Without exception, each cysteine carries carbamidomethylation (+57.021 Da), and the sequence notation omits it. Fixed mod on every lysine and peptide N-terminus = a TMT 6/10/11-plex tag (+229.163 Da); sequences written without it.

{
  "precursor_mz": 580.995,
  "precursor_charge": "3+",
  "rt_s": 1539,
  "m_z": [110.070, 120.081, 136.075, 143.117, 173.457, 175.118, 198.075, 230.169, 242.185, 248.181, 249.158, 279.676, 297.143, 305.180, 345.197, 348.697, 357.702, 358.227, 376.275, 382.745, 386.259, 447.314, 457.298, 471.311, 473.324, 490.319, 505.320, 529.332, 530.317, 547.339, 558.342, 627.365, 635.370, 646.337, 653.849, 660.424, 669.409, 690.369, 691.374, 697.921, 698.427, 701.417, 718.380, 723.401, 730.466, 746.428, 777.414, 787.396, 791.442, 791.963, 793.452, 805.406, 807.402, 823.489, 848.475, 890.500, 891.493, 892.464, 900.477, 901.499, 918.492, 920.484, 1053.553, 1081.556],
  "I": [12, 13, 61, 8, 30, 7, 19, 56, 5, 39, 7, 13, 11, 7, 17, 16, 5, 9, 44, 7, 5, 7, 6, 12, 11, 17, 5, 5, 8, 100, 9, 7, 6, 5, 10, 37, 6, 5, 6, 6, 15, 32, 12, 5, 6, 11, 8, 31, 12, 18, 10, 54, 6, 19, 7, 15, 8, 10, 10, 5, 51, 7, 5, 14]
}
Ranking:
  QISCSLYLGNK	0.99
Molecular formula: C71[13C]8H131N17[15N]2O22S
Matched intensity: 56%
Bonds covered: 10 of 10
Protein: Vesicle-associated protein 1-2 (PVA12, Q9SHC8)
Neutral mass: 1739.963 Da
Residues whose order the peaks leave open: none
Annotated peaks: 136.075 [Y immonium]; 230.169 [whole tag]; 358.227 [b1]; 376.275 [y1]; 471.311 [b2]; 490.319 [y2]; 529.332 [y3-H2O]; 530.317 [y3-NH3]; 547.339 [y3]; 558.342 [b3]; 660.424 [y4]; 718.380 [b4]; 777.414 [a5]; 787.396 [b5-H2O]; 805.406 [b5]; 823.489 [y5]; 890.500 [a6]; 900.477 [b6-H2O]; 918.492 [b6]; 1053.553 [a7]; 1081.556 [b7]

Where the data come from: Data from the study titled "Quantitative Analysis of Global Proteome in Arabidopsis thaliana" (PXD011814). Derived from Arabidopsis thaliana. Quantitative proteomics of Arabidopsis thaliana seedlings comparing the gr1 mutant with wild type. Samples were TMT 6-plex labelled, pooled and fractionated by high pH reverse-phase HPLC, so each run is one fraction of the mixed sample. Sample conditions: material: seedling. Proteolysis was carried out with trypsin. Tandem mass spectra were obtained on Q Exactive by means of HCD fragmentation.